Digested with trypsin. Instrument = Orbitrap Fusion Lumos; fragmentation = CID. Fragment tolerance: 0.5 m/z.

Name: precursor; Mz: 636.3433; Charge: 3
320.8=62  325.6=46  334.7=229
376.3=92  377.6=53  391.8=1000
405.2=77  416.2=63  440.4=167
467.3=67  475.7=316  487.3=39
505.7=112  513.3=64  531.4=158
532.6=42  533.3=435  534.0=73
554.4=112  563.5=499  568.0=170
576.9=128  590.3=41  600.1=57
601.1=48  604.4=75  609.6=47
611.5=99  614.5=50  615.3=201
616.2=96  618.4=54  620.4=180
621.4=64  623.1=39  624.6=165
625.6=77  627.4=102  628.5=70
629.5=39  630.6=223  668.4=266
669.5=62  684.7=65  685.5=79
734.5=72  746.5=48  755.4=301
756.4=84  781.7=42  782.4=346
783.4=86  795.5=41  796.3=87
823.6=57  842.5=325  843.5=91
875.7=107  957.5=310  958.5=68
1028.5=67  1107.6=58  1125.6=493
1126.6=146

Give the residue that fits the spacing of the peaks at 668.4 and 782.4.
The gap comes to 114.0. The residue that fits is asparagine (N), residue mass 114.0.

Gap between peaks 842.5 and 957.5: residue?
Peak-to-peak difference 115.0; matches aspartate (D), residue mass 115.0.

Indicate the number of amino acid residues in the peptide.
16 amino acid residues.

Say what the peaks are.
416.2,y4
755.4,y7
842.5,y8
957.5,y9
1028.5,y10
1125.6,y11
563.5,y11^2
620.4,y12^2
796.3,y15^2
531.4,b3
668.4,b4
334.7,b4^2
782.4,b5
391.8,b5^2
440.4,b6^2
475.7,b7^2
533.3,b8^2
576.9,b9^2
746.5,b12^2
1107.6,y11-H2O
554.4,y11-H2O^2
611.5,y12-H2O^2
513.3,b3-H2O
568.0,b9-H2O^2
630.6,precursor-H2O^3
669.5,b4 M+1
756.4,y7 M+1
783.4,b5 M+1
843.5,y8 M+1
958.5,y9 M+1
1126.6,y11 M+1

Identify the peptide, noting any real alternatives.
(+229.16)-SITHNPADSPLEAVAR
Assignment confidence: almost certain
Alternatives: nothing close